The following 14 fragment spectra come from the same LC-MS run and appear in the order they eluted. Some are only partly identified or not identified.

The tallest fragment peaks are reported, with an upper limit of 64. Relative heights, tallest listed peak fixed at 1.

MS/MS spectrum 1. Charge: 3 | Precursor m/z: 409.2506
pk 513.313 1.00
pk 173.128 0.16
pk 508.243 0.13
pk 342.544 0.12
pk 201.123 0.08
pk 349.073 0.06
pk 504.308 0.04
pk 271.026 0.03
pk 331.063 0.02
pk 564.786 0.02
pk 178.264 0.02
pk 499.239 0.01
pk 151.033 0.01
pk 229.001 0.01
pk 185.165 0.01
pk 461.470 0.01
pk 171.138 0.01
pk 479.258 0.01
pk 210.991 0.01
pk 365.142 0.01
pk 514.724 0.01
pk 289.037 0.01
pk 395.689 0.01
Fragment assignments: no ion series assigned
What it could be: unidentified
Neutral mass: 1224.730 Da

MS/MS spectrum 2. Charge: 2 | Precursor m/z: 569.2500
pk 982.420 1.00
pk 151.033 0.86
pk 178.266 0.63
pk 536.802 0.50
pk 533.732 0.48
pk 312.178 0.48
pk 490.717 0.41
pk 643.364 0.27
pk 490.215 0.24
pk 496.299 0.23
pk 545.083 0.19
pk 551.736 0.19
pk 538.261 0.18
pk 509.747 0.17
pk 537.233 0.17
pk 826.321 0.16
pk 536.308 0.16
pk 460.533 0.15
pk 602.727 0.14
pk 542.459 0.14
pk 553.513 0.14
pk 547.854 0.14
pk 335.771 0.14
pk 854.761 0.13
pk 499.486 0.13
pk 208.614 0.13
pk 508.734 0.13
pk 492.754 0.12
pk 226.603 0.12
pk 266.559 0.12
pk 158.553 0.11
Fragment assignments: no ion series assigned
What it could be: no peptide assigned
Neutral mass: 1136.485 Da

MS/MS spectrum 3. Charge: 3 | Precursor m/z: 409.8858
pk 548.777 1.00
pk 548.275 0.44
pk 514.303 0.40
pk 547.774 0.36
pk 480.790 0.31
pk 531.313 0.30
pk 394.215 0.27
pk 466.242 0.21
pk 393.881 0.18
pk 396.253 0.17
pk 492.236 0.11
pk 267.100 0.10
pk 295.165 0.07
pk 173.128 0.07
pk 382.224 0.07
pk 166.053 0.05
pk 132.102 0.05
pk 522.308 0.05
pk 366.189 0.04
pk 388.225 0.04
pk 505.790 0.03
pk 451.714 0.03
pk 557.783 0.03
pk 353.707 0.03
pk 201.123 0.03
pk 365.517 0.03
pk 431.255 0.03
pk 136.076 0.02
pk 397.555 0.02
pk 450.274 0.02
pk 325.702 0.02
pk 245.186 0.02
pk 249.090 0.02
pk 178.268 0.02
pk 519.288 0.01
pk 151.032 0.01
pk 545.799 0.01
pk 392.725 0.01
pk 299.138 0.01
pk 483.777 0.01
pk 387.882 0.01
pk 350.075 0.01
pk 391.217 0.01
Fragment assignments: no ion series assigned
What it could be: no peptide assigned
Neutral mass: 1226.636 Da

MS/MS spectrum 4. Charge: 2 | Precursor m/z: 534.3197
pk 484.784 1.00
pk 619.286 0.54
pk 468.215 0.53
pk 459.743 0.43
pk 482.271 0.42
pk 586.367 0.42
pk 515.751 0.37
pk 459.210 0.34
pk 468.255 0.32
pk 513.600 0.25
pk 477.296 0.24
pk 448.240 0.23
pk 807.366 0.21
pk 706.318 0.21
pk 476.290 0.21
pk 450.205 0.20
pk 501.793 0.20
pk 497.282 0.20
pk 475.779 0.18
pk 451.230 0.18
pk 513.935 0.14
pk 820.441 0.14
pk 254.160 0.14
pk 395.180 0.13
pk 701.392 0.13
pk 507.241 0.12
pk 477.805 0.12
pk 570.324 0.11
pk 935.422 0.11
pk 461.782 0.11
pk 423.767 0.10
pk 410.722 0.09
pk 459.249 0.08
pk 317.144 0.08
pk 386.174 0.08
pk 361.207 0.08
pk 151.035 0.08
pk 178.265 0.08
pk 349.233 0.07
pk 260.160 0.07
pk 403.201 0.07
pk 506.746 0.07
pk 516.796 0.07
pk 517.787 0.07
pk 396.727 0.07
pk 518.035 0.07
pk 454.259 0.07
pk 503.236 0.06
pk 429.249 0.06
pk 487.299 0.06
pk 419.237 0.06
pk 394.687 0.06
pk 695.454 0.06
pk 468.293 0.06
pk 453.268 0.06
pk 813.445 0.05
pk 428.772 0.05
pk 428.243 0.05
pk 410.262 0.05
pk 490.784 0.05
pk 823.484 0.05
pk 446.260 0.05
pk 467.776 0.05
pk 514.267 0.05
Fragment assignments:
586.367 → y5
701.392 → y6
429.249 → y7^2
482.271 → b4
419.237 → b7^2
475.779 → b8^2
349.233 → b3-H2O
820.441 → b7-NH3
410.722 → b7-NH3^2
What it could be:
  LPRDRQALV (prob. 0.95)
Monoisotopic mass: 1066.6247 Da
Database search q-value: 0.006
Neutral mass: 1066.625 Da

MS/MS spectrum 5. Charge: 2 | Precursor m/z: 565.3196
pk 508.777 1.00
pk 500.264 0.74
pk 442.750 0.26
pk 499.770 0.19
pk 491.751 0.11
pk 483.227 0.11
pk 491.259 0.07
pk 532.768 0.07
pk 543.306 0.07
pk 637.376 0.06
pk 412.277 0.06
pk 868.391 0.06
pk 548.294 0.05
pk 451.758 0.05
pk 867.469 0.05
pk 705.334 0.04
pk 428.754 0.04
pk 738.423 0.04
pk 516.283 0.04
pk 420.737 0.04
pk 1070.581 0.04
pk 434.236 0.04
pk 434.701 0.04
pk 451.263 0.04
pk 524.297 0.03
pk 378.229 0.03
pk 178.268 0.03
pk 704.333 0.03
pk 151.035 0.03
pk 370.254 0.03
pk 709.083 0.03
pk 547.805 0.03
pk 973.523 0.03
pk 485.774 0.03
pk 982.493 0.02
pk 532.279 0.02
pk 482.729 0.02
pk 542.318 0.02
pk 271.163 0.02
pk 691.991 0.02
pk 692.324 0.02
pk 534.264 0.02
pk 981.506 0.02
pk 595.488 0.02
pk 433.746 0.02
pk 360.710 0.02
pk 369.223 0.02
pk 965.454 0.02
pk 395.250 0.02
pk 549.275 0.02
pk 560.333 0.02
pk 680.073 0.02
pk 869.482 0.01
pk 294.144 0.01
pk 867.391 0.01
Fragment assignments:
973.523 → y8
412.277 → b3
271.163 → b4^2
378.229 → b6^2
442.750 → b7^2
499.770 → b8^2
395.250 → b3-NH3
524.297 → b4-NH3
637.376 → b5-NH3
738.423 → b6-NH3
369.223 → b6-H2O^2
867.469 → b7-NH3
433.746 → b7-H2O^2
434.236 → b7-NH3^2
981.506 → b8-NH3
491.259 → b8-NH3^2
What it could be:
  RVREITENL (prob. 0.98)
Monoisotopic mass: 1128.6251 Da
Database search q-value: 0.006
Neutral mass: 1128.625 Da

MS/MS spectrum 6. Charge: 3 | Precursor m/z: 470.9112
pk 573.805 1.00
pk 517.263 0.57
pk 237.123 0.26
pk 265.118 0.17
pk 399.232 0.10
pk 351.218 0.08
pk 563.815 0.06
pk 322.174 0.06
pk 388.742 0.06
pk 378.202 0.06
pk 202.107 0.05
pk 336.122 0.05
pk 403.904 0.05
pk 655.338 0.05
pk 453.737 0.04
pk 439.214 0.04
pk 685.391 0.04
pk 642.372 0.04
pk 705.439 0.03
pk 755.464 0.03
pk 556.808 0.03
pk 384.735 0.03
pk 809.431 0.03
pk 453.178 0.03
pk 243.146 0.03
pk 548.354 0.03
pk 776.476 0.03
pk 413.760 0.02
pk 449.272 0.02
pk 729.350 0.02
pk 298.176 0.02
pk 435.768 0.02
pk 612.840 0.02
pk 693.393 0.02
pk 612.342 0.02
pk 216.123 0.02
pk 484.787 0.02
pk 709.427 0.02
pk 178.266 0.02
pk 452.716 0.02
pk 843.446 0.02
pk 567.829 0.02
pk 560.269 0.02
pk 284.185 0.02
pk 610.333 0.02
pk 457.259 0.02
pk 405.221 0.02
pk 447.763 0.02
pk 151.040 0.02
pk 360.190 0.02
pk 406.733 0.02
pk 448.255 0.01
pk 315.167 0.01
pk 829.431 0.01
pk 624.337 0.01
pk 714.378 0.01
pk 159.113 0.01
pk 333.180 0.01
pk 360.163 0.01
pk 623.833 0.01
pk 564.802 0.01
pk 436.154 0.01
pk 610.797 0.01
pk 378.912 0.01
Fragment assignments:
517.263 → y8^2
573.805 → y9^2
655.338 → y10^2
265.118 → b2
378.202 → b3
564.802 → y9-H2O^2
360.190 → b3-H2O
237.123 → a2
315.167 → internal QVS
What it could be:
  TYLPQVSHYRF (prob. 0.80)
Neutral mass: 1409.712 Da

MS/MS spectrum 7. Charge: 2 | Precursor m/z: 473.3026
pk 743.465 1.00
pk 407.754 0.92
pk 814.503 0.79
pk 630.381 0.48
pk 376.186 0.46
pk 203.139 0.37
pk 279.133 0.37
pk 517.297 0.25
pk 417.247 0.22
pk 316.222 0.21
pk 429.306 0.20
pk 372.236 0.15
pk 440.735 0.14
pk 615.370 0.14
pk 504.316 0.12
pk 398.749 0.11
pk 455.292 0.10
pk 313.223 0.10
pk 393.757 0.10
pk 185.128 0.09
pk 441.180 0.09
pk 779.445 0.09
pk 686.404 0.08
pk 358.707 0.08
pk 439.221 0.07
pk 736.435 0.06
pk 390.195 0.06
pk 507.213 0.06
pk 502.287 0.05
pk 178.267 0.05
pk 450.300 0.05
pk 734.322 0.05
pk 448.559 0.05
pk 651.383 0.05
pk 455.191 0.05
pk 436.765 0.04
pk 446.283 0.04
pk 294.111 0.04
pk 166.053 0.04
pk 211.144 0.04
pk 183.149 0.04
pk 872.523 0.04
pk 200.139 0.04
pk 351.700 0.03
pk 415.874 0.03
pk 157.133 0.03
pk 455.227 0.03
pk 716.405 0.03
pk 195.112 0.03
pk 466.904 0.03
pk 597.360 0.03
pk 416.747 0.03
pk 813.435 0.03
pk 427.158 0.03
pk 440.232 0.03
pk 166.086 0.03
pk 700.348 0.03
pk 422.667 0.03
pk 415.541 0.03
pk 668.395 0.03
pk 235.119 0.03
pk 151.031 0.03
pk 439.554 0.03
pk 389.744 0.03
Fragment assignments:
203.139 → y2
316.222 → y3
429.306 → y4
517.297 → b5
630.381 → b6
743.465 → b7
372.236 → b7^2
814.503 → b8
407.754 → b8^2
185.128 → y2-H2O
398.749 → b8-H2O^2
What it could be:
  KTSSIIIAL (prob. 0.85)
Monoisotopic mass: 944.5906 Da
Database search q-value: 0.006
Neutral mass: 944.591 Da

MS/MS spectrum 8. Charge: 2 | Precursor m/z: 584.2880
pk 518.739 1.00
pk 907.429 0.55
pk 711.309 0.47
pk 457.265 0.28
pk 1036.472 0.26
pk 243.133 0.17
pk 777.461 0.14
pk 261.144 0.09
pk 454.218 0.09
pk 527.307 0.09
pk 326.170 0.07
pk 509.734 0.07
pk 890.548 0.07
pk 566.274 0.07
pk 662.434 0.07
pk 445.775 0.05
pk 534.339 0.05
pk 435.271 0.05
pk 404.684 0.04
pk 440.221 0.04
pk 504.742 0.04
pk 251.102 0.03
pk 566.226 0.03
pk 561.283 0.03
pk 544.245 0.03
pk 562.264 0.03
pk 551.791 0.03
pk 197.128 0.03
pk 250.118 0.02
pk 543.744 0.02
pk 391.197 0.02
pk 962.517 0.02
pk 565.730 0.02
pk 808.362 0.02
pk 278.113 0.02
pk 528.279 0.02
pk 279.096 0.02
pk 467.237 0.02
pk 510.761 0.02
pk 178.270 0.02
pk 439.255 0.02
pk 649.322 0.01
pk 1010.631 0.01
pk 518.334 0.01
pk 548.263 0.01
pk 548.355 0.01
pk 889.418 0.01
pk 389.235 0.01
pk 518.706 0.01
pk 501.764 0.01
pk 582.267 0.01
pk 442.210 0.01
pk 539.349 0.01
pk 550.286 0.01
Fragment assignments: no ion series assigned
What it could be: not identified
Neutral mass: 1166.561 Da

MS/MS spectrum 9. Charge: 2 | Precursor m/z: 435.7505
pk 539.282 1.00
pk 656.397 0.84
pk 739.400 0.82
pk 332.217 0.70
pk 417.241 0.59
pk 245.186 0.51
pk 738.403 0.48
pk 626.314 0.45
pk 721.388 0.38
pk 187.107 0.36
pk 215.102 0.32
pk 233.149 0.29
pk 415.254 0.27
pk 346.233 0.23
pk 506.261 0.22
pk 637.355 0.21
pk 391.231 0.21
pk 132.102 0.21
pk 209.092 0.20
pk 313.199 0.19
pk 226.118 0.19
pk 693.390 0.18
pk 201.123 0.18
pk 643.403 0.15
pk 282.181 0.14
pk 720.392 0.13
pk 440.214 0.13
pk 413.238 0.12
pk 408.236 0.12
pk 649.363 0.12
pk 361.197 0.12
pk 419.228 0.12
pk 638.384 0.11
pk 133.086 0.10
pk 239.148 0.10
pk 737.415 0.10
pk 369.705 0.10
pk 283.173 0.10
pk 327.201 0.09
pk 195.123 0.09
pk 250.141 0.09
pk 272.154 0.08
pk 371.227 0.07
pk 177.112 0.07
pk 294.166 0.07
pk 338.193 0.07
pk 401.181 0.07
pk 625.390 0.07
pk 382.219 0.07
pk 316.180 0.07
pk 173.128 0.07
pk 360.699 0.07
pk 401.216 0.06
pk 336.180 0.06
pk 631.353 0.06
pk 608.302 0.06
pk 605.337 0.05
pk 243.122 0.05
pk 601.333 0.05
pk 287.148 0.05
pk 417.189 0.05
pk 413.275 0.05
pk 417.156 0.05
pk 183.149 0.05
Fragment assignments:
132.102 → y1
245.186 → y2
332.217 → y3
656.397 → y6
215.102 → b2
440.214 → b4
539.282 → b5
626.314 → b6
739.400 → b7
413.275 → y4-H2O
638.384 → y6-H2O
608.302 → b6-H2O
721.388 → b7-H2O
187.107 → a2
173.128 → internal SL-CO
201.123 → internal SL
226.118 → internal PQ
What it could be:
  DVPQVSLI (prob. 0.90)
Monoisotopic mass: 869.4858 Da
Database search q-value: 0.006
Neutral mass: 869.486 Da

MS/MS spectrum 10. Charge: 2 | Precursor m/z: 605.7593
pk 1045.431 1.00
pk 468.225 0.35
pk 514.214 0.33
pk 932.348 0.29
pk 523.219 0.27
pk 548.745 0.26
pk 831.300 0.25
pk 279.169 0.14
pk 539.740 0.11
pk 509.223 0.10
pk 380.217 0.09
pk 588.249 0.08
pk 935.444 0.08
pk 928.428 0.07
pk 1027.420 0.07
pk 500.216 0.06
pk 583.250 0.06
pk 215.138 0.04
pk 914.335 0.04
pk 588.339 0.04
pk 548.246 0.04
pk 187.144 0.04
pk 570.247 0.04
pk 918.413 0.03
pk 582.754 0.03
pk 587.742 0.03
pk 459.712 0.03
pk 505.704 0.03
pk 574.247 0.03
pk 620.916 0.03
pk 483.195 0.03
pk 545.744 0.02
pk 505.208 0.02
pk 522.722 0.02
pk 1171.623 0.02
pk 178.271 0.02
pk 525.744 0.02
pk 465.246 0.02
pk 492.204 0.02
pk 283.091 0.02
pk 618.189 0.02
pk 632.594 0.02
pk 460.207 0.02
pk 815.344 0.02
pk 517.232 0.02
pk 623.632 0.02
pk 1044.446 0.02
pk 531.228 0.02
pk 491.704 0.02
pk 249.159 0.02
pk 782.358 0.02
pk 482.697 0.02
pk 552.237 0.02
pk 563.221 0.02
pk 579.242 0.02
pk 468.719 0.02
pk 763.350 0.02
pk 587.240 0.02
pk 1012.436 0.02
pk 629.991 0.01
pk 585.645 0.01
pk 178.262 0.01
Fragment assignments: no ion series assigned
What it could be: no confident match
Neutral mass: 1209.504 Da

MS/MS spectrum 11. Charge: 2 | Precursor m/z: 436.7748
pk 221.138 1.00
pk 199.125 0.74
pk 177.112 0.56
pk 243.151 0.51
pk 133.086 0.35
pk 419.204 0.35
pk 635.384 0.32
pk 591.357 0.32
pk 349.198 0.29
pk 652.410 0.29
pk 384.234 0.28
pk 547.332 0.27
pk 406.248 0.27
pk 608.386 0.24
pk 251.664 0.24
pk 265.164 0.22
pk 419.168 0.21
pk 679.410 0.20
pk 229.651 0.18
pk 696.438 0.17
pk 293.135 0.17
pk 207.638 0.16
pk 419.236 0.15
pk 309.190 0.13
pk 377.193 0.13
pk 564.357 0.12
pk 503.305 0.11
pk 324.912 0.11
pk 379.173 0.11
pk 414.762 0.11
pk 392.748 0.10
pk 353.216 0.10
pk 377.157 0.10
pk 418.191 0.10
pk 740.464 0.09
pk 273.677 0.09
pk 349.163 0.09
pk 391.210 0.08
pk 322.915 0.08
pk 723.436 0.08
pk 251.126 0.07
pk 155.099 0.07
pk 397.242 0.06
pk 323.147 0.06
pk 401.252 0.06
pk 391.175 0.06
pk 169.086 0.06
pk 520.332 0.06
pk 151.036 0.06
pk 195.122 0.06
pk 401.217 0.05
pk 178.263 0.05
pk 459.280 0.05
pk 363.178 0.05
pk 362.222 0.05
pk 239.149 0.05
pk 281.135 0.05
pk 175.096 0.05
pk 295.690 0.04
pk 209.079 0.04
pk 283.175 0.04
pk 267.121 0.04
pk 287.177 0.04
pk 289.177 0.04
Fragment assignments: no ion series assigned
What it could be: not identified
Neutral mass: 871.535 Da

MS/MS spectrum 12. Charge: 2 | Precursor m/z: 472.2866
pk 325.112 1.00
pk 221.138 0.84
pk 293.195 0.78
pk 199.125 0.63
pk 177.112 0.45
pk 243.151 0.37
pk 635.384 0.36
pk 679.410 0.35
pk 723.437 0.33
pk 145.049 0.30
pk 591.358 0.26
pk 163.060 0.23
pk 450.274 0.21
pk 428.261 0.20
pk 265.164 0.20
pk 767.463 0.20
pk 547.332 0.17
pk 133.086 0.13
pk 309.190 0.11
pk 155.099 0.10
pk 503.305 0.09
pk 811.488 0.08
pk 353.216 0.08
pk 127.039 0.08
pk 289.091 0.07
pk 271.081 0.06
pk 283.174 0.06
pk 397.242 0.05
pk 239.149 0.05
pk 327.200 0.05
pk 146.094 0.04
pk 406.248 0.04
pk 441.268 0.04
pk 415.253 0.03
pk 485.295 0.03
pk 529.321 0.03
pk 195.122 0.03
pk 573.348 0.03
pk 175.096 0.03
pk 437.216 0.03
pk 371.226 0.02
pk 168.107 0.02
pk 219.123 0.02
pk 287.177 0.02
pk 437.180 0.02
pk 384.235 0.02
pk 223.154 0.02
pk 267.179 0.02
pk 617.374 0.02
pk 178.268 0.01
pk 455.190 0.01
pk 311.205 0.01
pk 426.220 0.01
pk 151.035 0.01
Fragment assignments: no ion series assigned
What it could be: no reliable match
Neutral mass: 942.559 Da

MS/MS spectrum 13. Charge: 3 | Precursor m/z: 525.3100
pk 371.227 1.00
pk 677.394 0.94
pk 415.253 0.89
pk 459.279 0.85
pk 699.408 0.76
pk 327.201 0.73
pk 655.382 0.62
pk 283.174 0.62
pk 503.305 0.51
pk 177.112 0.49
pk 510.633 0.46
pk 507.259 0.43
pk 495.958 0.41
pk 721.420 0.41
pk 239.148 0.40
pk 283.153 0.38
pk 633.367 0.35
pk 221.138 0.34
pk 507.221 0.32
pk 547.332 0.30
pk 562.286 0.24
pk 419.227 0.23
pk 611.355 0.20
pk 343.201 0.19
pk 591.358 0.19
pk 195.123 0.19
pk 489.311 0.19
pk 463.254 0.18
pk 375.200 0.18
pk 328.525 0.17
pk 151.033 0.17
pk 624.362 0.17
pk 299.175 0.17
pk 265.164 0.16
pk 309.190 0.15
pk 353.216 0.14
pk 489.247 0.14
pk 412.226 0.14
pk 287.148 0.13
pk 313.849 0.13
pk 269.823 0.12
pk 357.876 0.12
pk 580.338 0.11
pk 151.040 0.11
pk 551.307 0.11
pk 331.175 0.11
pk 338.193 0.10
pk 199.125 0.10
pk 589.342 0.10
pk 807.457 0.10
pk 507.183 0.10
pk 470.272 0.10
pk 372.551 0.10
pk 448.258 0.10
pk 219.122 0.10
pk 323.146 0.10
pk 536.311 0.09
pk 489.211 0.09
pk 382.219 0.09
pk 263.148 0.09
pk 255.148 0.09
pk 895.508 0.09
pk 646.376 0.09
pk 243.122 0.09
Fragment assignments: no ion series assigned
What it could be: no reliable match
Neutral mass: 1572.908 Da

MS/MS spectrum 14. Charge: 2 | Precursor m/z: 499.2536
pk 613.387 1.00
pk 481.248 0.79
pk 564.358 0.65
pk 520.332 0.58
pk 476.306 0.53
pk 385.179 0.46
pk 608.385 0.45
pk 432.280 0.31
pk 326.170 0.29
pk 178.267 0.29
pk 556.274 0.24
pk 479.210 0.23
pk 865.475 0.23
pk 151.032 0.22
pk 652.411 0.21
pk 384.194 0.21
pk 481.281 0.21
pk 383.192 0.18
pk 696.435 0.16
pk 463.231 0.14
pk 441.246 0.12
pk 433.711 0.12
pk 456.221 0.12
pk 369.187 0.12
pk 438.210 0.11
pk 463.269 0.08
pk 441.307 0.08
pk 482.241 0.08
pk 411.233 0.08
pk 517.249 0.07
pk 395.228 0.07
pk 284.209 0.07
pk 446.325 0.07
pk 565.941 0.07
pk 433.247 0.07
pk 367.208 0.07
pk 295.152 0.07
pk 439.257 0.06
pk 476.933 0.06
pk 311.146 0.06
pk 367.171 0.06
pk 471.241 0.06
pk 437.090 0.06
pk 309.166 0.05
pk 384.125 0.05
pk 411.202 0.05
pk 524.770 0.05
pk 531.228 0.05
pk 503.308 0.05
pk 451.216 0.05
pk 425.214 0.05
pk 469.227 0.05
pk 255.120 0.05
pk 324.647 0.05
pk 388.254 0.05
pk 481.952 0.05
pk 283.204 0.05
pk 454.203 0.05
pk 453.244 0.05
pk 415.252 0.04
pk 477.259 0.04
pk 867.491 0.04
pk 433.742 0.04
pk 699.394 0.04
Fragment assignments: no ion series assigned
What it could be: none found
Neutral mass: 996.493 Da

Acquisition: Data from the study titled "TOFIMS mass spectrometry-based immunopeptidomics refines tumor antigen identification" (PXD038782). This sample is of Homo sapiens origin. The study implements ion mobility timsTOF mass spectrometry for immunopeptidomics of HLA-presented peptides and compares it with orbitrap-based immunopeptidomics on benign and malignant primary samples of solid tissue and hematological origin. Benign tissue immunopeptidomes were used to build reference databases and to identify tumor antigens. The peptides were measured without protease digestion. Fragmentation = CID.